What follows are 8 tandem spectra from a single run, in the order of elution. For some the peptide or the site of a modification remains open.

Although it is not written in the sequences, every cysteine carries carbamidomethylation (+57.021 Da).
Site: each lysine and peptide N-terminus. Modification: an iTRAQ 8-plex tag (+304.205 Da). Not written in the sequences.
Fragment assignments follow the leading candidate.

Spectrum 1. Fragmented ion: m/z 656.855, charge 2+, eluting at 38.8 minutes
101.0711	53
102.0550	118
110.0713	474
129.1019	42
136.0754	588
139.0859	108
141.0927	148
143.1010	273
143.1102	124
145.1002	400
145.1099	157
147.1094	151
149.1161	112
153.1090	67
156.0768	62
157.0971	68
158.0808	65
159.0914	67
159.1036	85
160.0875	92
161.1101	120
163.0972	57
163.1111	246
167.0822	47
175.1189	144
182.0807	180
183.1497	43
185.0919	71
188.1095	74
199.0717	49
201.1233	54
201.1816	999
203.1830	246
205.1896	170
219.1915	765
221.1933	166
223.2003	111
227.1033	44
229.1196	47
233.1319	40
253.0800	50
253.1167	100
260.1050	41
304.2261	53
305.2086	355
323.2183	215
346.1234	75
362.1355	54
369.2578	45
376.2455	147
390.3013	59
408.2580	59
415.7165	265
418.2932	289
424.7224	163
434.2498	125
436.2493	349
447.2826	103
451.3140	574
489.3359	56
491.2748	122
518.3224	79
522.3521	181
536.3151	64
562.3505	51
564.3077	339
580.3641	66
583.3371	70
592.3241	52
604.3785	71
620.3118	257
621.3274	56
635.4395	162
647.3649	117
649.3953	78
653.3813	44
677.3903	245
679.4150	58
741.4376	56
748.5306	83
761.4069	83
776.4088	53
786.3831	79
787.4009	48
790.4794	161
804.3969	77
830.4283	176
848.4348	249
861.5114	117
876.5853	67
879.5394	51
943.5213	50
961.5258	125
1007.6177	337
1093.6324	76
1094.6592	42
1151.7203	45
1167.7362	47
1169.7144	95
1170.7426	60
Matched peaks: 182.08 [y1 +Y], 253.12 [y2 +A], 376.25 [b1 +A], 447.28 [b2 +A], 518.32 [b3 +A], 647.36 [b4 +E], 761.41 [b5 +N], 848.43 [b6 +S], 961.53 [b7 +L], 830.43 [b6-18], 943.52 [b7-18], 102.06 [imm E], 136.08 [imm Y]
Match: AAAENSLVAY (90%)
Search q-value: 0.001; Order not shown by the fragments: none

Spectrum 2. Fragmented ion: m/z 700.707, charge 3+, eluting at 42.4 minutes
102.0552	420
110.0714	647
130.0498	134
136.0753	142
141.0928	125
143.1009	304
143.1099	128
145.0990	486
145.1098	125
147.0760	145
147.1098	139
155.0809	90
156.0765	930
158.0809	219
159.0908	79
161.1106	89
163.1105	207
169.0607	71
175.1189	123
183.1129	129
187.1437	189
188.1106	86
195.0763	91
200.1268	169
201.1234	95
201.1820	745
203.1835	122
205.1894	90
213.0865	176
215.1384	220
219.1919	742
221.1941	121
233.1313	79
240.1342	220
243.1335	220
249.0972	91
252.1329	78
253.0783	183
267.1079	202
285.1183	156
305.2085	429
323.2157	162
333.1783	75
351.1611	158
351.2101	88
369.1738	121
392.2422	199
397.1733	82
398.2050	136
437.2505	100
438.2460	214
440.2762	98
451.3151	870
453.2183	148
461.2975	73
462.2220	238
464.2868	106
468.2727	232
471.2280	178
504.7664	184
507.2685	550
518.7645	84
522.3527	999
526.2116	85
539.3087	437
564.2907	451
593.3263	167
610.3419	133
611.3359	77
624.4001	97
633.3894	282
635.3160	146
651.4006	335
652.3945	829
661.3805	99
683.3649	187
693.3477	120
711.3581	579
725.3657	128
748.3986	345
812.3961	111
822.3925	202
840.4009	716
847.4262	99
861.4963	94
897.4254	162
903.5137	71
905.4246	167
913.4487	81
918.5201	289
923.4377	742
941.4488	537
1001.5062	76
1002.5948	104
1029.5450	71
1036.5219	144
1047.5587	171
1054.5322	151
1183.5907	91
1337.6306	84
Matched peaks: no assignments
Match: unknown

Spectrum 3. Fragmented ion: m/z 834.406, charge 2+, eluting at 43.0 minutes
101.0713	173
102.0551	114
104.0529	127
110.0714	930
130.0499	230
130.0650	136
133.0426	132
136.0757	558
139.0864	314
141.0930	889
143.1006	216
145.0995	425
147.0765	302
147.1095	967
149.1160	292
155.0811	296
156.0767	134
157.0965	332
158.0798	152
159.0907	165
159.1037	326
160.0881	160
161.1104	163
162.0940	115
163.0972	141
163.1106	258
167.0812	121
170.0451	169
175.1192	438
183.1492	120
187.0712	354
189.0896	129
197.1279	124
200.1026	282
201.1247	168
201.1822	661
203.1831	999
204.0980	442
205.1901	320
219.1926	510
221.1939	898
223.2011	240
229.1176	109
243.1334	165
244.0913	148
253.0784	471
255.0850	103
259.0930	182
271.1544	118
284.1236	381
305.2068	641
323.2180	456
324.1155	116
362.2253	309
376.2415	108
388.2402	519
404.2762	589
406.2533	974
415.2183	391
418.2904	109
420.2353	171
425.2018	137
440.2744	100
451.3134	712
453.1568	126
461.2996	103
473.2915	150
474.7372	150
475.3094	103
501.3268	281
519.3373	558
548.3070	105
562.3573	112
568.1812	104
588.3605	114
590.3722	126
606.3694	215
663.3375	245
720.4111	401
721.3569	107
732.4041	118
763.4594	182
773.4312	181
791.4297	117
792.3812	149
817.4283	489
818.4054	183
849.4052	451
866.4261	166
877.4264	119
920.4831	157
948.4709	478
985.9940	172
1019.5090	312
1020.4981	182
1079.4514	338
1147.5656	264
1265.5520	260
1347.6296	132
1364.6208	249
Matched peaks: 147.08 [y1 +Q], 204.10 [y2 +G], 548.31 [b2 +GW], 663.34 [b3 +D], 792.38 [b4 +E], 849.41 [b5 +G], 948.47 [b6 +V], 1019.51 [b7 +A], 1147.57 [b8 +Q], 130.05 [y1-17], 187.07 [y2-17], 1347.63 [b10-18], 101.07 [imm Q], 102.06 [imm E], 104.05 [imm M], 159.09 [imm W]
Match: GWDEGVAQMSVGQ (90%)
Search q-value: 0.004; Order not shown by the fragments: G1-W2, M9-V11

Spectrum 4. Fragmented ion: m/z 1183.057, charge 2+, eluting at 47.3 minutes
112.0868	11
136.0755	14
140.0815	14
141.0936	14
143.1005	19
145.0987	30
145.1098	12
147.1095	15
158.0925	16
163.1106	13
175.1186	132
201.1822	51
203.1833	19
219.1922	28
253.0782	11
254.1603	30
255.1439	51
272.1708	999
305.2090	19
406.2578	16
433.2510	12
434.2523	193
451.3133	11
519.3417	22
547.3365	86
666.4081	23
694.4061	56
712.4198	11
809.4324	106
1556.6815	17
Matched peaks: 175.12 [y1 +R], 272.17 [y2 +P], 1556.68 [y14], 434.25 [b1 +E], 547.34 [b2 +L], 694.41 [b3 +F], 809.43 [b4 +N[Deamidated]], 158.09 [y1-17], 254.16 [y2-18], 255.14 [y2-17], 406.26 [a1], 519.34 [a2], 666.41 [a3], 112.09 [imm R-17], 136.08 [imm Y], 305.21 [cleaved tag]
Match: ELFN[Deamidated]GGEEIYSGYVDDPR (90%)
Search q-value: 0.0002; Order not shown by the fragments: G5-D16

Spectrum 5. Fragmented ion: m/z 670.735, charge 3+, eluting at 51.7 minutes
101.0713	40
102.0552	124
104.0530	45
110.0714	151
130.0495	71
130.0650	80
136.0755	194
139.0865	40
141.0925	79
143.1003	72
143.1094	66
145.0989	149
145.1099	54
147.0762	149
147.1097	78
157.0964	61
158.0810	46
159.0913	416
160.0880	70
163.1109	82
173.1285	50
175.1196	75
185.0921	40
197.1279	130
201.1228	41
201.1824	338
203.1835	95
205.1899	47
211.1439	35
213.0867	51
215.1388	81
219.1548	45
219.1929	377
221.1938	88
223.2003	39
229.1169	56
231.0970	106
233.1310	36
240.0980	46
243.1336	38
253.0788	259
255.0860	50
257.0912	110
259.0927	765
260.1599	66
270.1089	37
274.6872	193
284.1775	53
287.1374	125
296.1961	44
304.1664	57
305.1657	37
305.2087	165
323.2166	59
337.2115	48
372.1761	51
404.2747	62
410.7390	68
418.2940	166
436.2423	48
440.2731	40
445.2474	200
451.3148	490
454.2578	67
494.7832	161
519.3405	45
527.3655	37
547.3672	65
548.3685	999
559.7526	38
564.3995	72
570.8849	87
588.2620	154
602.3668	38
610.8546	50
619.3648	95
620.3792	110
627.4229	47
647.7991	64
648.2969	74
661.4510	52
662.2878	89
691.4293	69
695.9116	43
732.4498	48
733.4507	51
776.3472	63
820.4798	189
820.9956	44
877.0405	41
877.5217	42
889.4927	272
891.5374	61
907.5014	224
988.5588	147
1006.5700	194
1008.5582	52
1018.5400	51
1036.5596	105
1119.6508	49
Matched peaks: 451.31 [y1 +K], 548.37 [y2 +P], 274.69 [y2^2+], 661.45 [y3 +I], 891.54 [y5 +TE], 695.91 [y10^2+], 418.29 [b1 +L], 519.34 [b2 +T], 691.43 [b4 +TA], 820.48 [b5 +E], 907.50 [b6 +S], 1006.57 [b7 +V], 1119.65 [b8 +I], 889.49 [b6-18], 988.56 [b7-18], 102.06 [imm E], 305.21 [cleaved tag]
Match: LTTAESVITEIPK (99%)
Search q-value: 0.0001; Order not shown by the fragments: T9-E10

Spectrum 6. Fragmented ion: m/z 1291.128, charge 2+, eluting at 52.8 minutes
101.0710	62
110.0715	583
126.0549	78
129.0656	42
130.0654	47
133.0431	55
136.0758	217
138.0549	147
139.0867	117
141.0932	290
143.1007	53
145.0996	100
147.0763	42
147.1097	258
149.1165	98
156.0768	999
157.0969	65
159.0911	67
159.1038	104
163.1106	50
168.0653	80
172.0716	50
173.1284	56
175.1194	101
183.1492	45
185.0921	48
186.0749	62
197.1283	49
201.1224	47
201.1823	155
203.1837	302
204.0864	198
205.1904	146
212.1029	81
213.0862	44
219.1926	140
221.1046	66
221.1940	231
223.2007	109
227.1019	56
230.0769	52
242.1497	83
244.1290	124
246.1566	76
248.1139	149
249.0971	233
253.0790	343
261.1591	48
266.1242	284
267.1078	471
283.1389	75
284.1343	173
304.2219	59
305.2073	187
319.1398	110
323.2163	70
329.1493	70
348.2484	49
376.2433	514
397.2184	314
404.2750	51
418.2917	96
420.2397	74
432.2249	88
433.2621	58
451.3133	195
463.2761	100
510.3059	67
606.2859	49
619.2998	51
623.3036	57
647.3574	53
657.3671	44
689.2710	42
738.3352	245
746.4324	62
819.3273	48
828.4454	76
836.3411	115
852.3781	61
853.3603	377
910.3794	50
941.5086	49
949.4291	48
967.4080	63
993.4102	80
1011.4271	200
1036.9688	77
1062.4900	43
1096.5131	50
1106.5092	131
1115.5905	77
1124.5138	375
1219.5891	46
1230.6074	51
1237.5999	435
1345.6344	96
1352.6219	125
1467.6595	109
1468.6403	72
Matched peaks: 156.08 [y1 +H], 284.13 [y2 +Q], 397.22 [y3 +I], 510.31 [y4 +I], 657.37 [y5 +F], 828.45 [y7 +GN], 941.51 [y8 +L], 1115.59 [y10 +SS], 1230.61 [y11 +D], 376.24 [b1 +A], 463.28 [b2 +S], 623.30 [b3 +C], 738.34 [b4 +D], 853.36 [b5 +D], 910.38 [b6 +G], 1011.43 [b7 +T], 1124.51 [b8 +L], 1237.60 [b9 +I], 266.12 [y2-18], 267.11 [y2-17], 993.41 [b7-18], 1106.51 [b8-18], 1219.59 [b9-18], 348.25 [a1], 1096.51 [a8], 172.07 [internal GN], 173.13 [internal SL-28], 201.12 [internal SL], 230.08 [internal ND], 242.15 [internal IQ], 261.16 [internal FI], 319.14 [internal GNF], 432.22 [internal LGNF], 101.07 [imm Q], 110.07 [imm H], 133.04 [imm C(cam)]
Match: ASCDDGTLINDSSLGNFIIQH (99%)
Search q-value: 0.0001; Order not shown by the fragments: G15-N16

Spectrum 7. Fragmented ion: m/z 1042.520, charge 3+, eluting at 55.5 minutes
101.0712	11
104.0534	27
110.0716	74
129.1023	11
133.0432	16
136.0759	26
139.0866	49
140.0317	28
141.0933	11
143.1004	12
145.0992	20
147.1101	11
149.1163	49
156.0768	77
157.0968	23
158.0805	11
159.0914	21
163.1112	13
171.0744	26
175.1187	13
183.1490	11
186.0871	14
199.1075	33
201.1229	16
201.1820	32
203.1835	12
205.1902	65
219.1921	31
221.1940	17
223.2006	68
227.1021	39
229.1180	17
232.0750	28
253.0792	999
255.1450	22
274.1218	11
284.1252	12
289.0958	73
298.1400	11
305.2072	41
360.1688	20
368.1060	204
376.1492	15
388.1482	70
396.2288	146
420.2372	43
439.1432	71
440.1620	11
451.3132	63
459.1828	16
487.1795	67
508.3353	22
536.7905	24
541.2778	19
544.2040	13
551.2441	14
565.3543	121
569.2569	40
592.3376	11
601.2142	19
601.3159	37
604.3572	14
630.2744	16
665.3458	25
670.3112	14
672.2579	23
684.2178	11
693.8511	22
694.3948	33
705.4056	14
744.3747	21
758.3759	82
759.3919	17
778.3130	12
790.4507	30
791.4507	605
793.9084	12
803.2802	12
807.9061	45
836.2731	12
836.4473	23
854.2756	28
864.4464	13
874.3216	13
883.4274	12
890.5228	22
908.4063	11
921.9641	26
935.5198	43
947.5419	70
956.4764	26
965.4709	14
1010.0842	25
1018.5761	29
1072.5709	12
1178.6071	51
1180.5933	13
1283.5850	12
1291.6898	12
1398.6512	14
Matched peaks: 156.08 [y1 +H], 255.15 [y2 +V], 541.28 [y5 +SAQ], 670.31 [y6 +E], 883.43 [y8 +NV], 1398.65 [y13], 420.24 [b1 +D], 604.36 [b3 +LA], 705.41 [b4 +T], 836.45 [b5 +M], 935.52 [b6 +V], 1072.57 [b7 +H], 536.79 [b7^2+], 601.32 [b8^2+ +E], 665.35 [b9^2+ +Q], 693.85 [b10^2+ +G], 758.38 [b11^2+ +E], 807.91 [b12^2+ +V], 864.45 [b13^2+ +I], 921.96 [b14^2+ +D], 965.47 [b15^2+ +S], 956.48 [b15-18^2+], 101.07 [imm Q], 104.05 [imm M], 110.07 [imm H]
Match: DLATMVHEQGEVIDSIEANVESAQVH (99%)
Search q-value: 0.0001; Order not shown by the fragments: L2-A3, I16-A18, N19-V20, S22-Q24

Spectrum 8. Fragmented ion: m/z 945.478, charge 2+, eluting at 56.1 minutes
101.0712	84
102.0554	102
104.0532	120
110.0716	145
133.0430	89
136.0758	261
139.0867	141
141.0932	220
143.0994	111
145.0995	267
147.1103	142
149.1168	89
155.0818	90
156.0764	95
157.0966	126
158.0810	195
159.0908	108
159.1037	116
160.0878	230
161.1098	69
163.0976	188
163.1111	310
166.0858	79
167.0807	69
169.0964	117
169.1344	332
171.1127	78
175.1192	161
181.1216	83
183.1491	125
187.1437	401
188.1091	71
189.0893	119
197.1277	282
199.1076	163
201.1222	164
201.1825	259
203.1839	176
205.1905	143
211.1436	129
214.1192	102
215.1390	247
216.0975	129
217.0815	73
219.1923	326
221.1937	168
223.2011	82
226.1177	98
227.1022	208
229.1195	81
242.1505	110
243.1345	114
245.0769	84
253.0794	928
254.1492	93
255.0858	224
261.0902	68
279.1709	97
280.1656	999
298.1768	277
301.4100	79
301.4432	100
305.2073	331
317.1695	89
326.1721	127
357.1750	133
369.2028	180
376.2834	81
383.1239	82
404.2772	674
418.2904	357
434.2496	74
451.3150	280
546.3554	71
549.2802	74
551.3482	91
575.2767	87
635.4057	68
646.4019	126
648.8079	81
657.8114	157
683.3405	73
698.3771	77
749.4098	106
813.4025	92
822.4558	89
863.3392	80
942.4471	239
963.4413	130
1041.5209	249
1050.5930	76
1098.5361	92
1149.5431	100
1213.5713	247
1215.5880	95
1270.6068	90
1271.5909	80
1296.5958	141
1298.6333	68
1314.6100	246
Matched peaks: 166.09 [y1 +F], 279.17 [y2 +I], 404.28 [b1 +V], 551.35 [b2 +F], 698.38 [b3 +M[Oxidation]], 813.40 [b4 +D], 942.45 [b5 +E], 1041.52 [b6 +V], 1098.54 [b7 +G], 1213.57 [b8 +D], 1314.61 [b9 +T], 749.41 [b4-64], 1296.60 [b9-18], 376.28 [a1], 102.06 [imm E], 104.05 [imm M]
Match: VFM[Oxidation]DEVGDTPVTIF (99%)
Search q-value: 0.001; Order not shown by the fragments: P10-T12

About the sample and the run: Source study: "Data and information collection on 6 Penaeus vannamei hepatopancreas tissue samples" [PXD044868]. The sample was prepared from Penaeus vannamei. Sample conditions: material: hepatopancreas; treatment: white spot syndrome virus infection; time: 12 h post infection. Protease: trypsin. What were the spectra measured on? Q Exactive HF.